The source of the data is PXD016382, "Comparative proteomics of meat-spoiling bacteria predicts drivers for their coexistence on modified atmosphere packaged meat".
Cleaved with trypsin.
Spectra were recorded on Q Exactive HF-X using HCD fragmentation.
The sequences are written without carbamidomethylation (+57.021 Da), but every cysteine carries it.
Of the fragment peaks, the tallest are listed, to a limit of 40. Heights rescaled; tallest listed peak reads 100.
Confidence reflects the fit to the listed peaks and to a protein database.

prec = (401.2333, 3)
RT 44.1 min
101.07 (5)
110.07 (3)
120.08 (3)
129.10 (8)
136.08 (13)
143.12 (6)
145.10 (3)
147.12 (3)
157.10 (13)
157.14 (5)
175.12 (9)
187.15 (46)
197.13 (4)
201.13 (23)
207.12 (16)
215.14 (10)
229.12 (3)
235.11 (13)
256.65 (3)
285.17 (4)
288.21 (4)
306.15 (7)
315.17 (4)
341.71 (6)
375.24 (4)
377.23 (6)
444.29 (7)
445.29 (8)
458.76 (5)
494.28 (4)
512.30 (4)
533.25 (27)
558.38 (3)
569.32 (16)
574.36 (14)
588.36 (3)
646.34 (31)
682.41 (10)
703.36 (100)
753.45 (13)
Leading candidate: TLAYALGHLSR
Certainty: confident
Formula: C54H88N16O15
Error: +13.8 ppm
Share of listed intensity explained: 36%
Bonds covered: 8 of 10
Organism: Brochothrix thermosphacta
Measured neutral mass: 1200.678 Da
Identified fragments: 175.12 = y1; 375.24 = y3; 512.30 = y4; 256.65 = y4++; 569.32 = y5; 285.17 = y5++; 682.41 = y6; 341.71 = y6++; 753.45 = y7; 377.23 = y7++; 458.76 = y8++; 494.28 = y9++; 215.14 = b2; 197.13 = b2-H2O; 187.15 = a2; 306.15 = int AYA; 110.07 = imm. H; 136.08 = imm. Y